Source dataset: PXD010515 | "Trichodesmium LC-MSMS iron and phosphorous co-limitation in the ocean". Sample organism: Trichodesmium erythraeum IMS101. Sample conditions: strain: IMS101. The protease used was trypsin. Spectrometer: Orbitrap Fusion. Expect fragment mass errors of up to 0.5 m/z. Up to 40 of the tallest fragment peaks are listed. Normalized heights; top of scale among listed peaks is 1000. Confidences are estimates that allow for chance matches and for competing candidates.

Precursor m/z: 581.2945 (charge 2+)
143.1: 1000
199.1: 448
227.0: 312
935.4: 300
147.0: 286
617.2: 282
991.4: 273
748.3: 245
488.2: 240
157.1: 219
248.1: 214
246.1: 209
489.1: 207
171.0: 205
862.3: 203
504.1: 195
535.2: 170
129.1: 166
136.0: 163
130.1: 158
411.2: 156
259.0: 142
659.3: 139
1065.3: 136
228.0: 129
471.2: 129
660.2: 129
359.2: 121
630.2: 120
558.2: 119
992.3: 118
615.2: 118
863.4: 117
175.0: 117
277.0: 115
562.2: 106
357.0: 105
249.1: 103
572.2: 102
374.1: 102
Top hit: GIENMEEIVK [99%]
Modified residues: none | Molecular formula: C49H84N12O18S | Precursor error: -0.2 ppm | Matched intensity: 45% | Bond coverage: 8 of 9 | Protein's organism: Trichodesmium erythraeum | Precursor neutral mass: 1160.574 Da | Order not shown by the fragments: G1-I2
Interpreted peaks:
143.1: 1000 = a2
199.1: 448 = ?
227.0: 312 = ?
935.4: 300 = ?
147.0: 286 = y1
617.2: 282 = y5
991.4: 273 = y8
748.3: 245 = y6
488.2: 240 = y4
157.1: 219 = ?
248.1: 214 = ?
246.1: 209 = y2
489.1: 207 = ?
171.0: 205 = b2
862.3: 203 = y7
504.1: 195 = ?
535.2: 170 = ?
129.1: 166 = ?
136.0: 163 = ?
130.1: 158 = ?
411.2: 156 = ?
259.0: 142 = ?
659.3: 139 = ?
1065.3: 136 = ?
228.0: 129 = ?
471.2: 129 = y4-NH3
660.2: 129 = ?
359.2: 121 = y3
630.2: 120 = ?
558.2: 119 = ?
992.3: 118 = y8 isotope
615.2: 118 = ?
863.4: 117 = y7 isotope
175.0: 117 = ?
277.0: 115 = ?
562.2: 106 = ?
357.0: 105 = ?
249.1: 103 = ?
572.2: 102 = p-H2O^2+
374.1: 102 = ?